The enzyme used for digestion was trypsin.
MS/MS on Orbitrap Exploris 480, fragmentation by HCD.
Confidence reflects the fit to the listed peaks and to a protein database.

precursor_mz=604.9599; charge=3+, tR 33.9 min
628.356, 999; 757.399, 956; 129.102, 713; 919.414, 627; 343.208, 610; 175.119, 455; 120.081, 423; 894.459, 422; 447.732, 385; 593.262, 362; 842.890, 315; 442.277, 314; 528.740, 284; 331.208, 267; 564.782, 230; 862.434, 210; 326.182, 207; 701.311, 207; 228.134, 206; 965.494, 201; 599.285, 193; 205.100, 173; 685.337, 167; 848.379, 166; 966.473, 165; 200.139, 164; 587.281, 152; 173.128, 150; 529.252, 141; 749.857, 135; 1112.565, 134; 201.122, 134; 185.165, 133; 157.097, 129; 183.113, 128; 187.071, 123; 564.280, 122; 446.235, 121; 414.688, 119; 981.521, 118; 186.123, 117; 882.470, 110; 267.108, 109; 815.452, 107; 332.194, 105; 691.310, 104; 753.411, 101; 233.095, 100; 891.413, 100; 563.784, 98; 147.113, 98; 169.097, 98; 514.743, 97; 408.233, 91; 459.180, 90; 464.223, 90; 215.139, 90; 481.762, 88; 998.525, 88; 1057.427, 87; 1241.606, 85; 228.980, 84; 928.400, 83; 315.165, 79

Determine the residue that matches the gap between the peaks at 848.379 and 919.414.
The peaks are 71.035 apart, matching alanine (A) with residue mass 71.037.

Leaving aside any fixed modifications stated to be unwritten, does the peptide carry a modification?
None to report.

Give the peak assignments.
y1: 175.119
y3: 343.208
y4: 442.277
y5: 628.356
y6: 757.399
y7: 894.459
y7²⁺: 447.732
y8: 965.494
y9: 1112.565
y10: 1241.606
y12²⁺: 685.337
y13²⁺: 749.857
y15²⁺: 842.890
b2: 186.123
b3: 315.165
b7: 701.311
b8: 848.379
b9: 919.414
b10²⁺: 528.740
b11²⁺: 593.262
y3-NH3: 326.182
b2-NH3: 169.097
parent-NH3³⁺: 599.285
int. GE: 187.071
int. HE: 267.108
immonium F: 120.081

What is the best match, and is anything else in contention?
KGEEGAEFAHEWVPAR
Confidence: confident
Lower-ranked matches: n/a

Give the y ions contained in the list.
y1, y3, y4, y5, y6, y7, y8, y9, y10, y12, y13 and y15.

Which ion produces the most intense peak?
The annotation at m/z 628.356 is y5, which stands for the last 5 residues (WVPAR), charge 1+.